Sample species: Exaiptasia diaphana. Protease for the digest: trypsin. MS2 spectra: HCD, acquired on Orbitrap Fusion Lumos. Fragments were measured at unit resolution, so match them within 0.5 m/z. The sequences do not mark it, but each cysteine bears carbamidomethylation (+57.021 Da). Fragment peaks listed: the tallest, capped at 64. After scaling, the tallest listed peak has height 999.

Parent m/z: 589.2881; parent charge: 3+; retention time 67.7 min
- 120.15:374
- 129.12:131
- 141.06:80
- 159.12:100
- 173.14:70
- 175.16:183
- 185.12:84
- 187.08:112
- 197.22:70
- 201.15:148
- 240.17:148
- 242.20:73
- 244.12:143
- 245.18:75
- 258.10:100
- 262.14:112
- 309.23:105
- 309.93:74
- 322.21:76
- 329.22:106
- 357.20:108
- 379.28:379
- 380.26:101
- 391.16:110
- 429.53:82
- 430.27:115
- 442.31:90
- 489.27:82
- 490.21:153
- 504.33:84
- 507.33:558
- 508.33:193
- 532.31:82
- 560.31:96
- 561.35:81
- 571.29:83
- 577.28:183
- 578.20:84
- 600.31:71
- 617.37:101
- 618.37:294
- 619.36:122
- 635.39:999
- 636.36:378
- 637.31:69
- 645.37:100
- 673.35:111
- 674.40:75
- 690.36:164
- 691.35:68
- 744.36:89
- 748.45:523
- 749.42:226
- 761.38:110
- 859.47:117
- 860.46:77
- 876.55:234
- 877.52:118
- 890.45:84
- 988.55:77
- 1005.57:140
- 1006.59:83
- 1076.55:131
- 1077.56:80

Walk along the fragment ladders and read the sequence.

Precursor: m/z 589.2881; charge: 3+; neutral mass: 1764.842 Da.

y series, C-terminal residue first, counted from water plus a proton (19.018):
y1 175.16: +156.14 = R
y2 322.21: +147.05 = F
y3 379.28: +57.07 = G
y4 507.33: +128.05 = K/Q
y5 635.39: +128.06 = K/Q
y6 748.45: +113.06 = L/I
y7 876.55: +128.10 = K/Q
y8 1005.57: +129.02 = E
y9 1076.55: +70.98 = A
End of the y ladder to MH+: 689.30 = an unassigned stretch

b ladder (N-terminus first), start = proton (1.007):
b(n) 187.08: +186.07 = perhaps W, or A + D, or E + G, or S + V (order unknown)
b(n) 577.28: +390.20 = an unassigned stretch
b(n) 690.36: +113.08 = L/I
b(n) 761.38: +71.02 = A
b(n) 890.45: +129.07 = E

Putting the steps together: [186.07 Da][390.20 Da]LAE(K/Q)L(K/Q)(K/Q)GFR. This is not a full sequence. I and L are not distinguished.

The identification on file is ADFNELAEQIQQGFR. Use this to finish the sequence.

186.07 = AD (calculated 186.064)
390.20 = FNE (calculated 390.154)
Its calculated mass is 1764.843 Da, and the precursor gives 1764.842.

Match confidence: 99%
Peaks accounted for: 175.16 y1, 322.21 y2, 379.28 y3, 507.33 y4, 635.39 y5, 748.45 y6, 876.55 y7, 1005.57 y8, 1076.55 y9, 187.08 b2, 577.28 b5, 690.36 b6, 761.38 b7, 890.45 b8, 489.27 y4-H2O, 617.37 y5-H2O, 618.37 y5-NH3, 859.47 y7-NH3, 988.55 y8-NH3, 430.27 b4-H2O, 673.35 b6-NH3, 159.12 a2, 120.15 Imm-F, 380.26 y3 M+1, 508.33 y4 M+1, 578.20 b5 M+1, 619.36 y5-NH3 M+1, 636.36 y5 M+1, 691.35 b6 M+1, 749.42 y6 M+1, 860.46 y7-NH3 M+1, 877.52 y7 M+1, 1006.59 y8 M+1, 1077.56 y9 M+1